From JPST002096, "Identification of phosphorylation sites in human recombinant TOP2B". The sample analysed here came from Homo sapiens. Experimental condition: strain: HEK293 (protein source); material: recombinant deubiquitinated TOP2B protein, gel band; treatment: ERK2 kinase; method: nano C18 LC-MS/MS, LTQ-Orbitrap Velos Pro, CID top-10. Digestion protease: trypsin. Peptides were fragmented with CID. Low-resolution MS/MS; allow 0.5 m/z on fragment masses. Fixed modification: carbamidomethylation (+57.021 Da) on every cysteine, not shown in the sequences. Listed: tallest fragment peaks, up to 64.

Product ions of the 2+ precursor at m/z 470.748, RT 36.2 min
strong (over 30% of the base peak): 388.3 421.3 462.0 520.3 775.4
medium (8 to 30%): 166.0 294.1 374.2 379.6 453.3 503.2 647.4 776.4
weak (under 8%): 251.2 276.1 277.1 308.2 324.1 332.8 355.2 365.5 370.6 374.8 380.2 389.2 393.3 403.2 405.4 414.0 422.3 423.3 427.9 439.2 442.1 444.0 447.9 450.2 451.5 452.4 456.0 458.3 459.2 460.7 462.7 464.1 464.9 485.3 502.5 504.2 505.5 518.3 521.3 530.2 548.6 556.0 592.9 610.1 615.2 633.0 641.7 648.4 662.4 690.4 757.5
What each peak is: 166.0 y1 +F; 294.1 y2 +Q; 520.3 y4 +PE; 308.2 b3 +LHG; 421.3 b4 +L; 518.3 b5 +P; 647.4 b6 +E; 775.4 b7 +Q; 388.3 b7++; 276.1 y2-H2O; 277.1 y2-NH3; 503.2 y4-NH3; 393.3 a4; 462.0 precursor-H2O++; 422.3 b4 M+1; 504.2 y4-NH3 M+1; 521.3 y4 M+1; 648.4 b6 M+1; 776.4 b7 M+1
Peptide call: LHGLPEQF - 0.99
Mods: none
Chemical formula: C44H65N11O12
Bond coverage: 5 of 7
Species: Homo sapiens